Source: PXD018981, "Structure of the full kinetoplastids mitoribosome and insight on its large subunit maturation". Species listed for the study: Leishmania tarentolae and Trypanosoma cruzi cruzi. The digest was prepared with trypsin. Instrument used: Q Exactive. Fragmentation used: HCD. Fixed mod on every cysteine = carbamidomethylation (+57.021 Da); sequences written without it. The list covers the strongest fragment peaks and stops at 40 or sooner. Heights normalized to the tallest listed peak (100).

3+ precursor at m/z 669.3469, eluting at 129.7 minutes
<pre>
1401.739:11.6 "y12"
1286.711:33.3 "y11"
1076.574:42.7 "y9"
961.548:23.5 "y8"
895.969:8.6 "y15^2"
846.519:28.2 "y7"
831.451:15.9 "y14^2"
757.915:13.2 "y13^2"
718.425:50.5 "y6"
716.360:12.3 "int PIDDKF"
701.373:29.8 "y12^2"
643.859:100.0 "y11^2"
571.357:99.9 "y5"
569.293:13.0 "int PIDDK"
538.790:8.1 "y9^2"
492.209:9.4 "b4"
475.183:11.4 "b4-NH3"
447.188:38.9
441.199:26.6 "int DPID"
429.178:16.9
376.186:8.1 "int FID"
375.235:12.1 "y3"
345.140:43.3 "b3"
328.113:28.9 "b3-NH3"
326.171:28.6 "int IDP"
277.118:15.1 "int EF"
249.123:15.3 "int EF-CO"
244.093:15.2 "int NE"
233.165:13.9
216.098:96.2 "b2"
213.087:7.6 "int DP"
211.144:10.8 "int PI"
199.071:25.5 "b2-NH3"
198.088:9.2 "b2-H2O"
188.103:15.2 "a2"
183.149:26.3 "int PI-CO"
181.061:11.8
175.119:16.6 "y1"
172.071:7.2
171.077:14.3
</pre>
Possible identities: {"TNEFIDPIDDKFPVSIR": "99%"}
Calculated mass: 2005.0157 Da; Backbone bonds with an ion: 12 of 16; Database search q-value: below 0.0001; Source protein: Uncharacterized protein (LtaPh_3300100, A0A640KW45); Protein positions: 40-56; Protein's organism: Leishmania tarentolae; Measured neutral mass: 2005.019 Da